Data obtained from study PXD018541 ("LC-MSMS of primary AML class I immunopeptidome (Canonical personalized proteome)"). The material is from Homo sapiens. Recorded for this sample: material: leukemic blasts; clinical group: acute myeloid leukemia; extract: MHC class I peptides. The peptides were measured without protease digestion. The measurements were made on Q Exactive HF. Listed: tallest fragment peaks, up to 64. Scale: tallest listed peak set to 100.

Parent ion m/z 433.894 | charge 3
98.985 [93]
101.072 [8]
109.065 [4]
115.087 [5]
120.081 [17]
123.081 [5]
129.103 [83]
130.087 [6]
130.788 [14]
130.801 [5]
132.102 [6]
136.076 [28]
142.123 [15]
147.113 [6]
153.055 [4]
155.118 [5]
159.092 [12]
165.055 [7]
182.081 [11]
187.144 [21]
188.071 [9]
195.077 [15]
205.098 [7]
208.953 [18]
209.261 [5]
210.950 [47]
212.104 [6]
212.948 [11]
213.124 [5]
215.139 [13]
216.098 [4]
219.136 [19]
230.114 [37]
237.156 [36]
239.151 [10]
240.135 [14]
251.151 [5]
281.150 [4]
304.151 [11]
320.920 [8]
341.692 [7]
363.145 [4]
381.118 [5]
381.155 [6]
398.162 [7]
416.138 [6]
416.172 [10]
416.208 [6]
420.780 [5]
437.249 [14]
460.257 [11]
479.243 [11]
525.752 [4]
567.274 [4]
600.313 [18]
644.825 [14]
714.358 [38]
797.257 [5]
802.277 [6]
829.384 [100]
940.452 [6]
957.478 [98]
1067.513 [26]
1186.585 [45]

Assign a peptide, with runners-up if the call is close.
1. ITQKDNYRVY: 99%

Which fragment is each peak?
101.07 = immonium Q; 136.08 = immonium Y; 182.08 = y1; 187.14 = a2; 215.14 = b2; 281.15 = y2; 437.25 = y3; 479.24 = y7^2; 600.31 = y4; 714.36 = y5; 829.38 = y6; 940.45 = y7-NH3; 957.48 = y7; 1186.59 = y9

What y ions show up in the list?
y1, y2, y3, y4, y5, y6, y7 and y9.

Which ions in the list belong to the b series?
b2.